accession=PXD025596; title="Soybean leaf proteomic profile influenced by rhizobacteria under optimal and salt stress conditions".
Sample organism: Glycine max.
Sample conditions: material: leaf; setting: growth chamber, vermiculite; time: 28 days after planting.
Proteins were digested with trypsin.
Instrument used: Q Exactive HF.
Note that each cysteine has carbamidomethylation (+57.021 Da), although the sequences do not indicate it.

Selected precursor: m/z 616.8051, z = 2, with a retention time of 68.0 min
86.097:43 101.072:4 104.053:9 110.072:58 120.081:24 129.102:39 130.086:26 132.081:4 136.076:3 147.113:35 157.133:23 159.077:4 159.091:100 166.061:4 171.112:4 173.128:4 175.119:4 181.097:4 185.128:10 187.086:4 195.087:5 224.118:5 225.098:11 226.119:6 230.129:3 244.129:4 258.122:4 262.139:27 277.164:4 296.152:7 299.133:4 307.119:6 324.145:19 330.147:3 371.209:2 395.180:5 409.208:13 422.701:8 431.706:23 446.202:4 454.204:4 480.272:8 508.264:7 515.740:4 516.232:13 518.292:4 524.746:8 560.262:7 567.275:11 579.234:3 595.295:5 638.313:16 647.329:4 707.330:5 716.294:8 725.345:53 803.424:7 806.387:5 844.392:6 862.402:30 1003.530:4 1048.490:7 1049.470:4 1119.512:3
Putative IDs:
1. LAWHSAGTFDK (confidence 0.99)
Modifications: none
Monoisotopic mass: 1231.5986 Da
Bonds covered: 9 of 10
Ion assignments: [(86.097, "immonium L/I"), (110.072, "immonium H"), (120.081, "immonium F"), (129.102, "y1-H2O"), (130.086, "y1-NH3"), (147.113, "y1"), (157.133, "a2"), (159.077, "SA internal"), (159.091, "immonium W"), (185.128, "b2"), (225.098, "HS internal"), (230.129, "AW-CO internal"), (244.129, "y2-H2O"), (258.122, "AW internal"), (262.139, "y2"), (296.152, "WH-CO internal"), (324.145, "WH internal"), (371.209, "b3"), (395.180, "AWH internal"), (409.208, "y3"), (422.701, "y8-H2O^2+"), (431.706, "y8^2+"), (480.272, "a4"), (508.264, "b4"), (515.740, "y9-H2O^2+"), (516.232, "y9-NH3^2+"), (524.746, "y9^2+"), (560.262, "y10^2+"), (567.275, "y5"), (595.295, "b5"), (638.313, "y6"), (707.330, "y7-H2O"), (725.345, "y7"), (806.387, "b8-H2O"), (844.392, "y8-H2O"), (862.402, "y8"), (1048.490, "y9"), (1119.512, "y10")]